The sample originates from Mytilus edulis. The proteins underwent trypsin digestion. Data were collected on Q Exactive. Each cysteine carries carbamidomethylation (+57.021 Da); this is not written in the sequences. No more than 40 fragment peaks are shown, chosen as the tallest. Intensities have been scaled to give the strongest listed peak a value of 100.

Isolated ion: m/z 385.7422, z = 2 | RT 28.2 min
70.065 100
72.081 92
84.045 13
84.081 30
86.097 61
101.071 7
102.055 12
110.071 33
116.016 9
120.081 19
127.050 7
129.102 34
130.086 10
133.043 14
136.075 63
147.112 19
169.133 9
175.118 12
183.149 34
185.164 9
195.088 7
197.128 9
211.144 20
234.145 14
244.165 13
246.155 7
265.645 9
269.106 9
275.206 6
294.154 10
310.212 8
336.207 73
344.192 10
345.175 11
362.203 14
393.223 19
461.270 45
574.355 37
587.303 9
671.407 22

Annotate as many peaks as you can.
ion	m/z
y1	147.112
y2	234.145
y3	362.203
y4	461.270
y5	574.355
y6	671.407
y6^2	336.207
b2	197.128
b3	310.212
y1-H2O	129.102
y1-NH3	130.086
y3-H2O	344.192
y3-NH3	345.175
a2	169.133
internal PL-CO	183.149
internal PL	211.144
P immonium	70.065
V immonium	72.081
Q-NH3 immonium	84.045
K-NH3 immonium	84.081
L/I immonium	86.097
Q immonium	101.071

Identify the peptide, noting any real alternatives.
VPLVQSK (secure, 99%)

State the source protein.
Small ribosomal subunit protein uS4 (MEDL_34606, A0A8S3SK82), residues 4 to 10.

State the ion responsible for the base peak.
Peak m/z 70.065 -> P immonium: the immonium ion of proline.

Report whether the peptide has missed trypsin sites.
No missed sites.